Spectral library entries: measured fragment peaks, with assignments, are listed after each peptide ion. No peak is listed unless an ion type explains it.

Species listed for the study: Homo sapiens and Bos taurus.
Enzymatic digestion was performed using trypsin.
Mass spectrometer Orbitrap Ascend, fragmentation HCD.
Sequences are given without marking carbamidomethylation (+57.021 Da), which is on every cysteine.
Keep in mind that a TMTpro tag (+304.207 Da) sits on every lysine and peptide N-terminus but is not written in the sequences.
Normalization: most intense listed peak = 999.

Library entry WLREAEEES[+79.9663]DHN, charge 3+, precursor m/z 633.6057
159.09 = 31 "imm(W)"
253.09 = 56 "y2-NH3"
270.12 = 123 "y2"
305.21 = 35 "whole tag"
380.74 = 39 "b3 2+"
491.29 = 43 "b1"
545.30 = 35 "b6 2+"
545.80 = 40 "b6 2+ 13C"
600.95 = 471 "precursor-H3PO4 3+"
601.28 = 999 "precursor-H3PO4 3+ 13C"
609.82 = 44 "b7 2+"
674.34 = 32 "b8 2+"
674.84 = 40 "b8 2+ 13C"
708.85 = 43 "b9-H3PO4 2+"
709.35 = 44 "b9-H3PO4 2+ 13C"
757.84 = 58 "b9 2+"
766.36 = 532 "b10-H3PO4 2+"
766.87 = 700 "b10-H3PO4 2+ 13C"
834.89 = 40 "b11-H3PO4 2+"
872.49 = 28 "b4-NH3"
Confidence in the match: near certain

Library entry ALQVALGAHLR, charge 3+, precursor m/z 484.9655
175.12 = 360 "y1"
305.21 = 218 "whole tag"
376.24 = 489 "b1"
489.33 = 484 "b2"
553.32 = 600 "y5"
617.38 = 999 "b3"
666.40 = 574 "y6"
716.46 = 226 "b4"
737.44 = 386 "y7"
787.49 = 277 "b5"
836.50 = 285 "y8"
Confidence in the match: near certain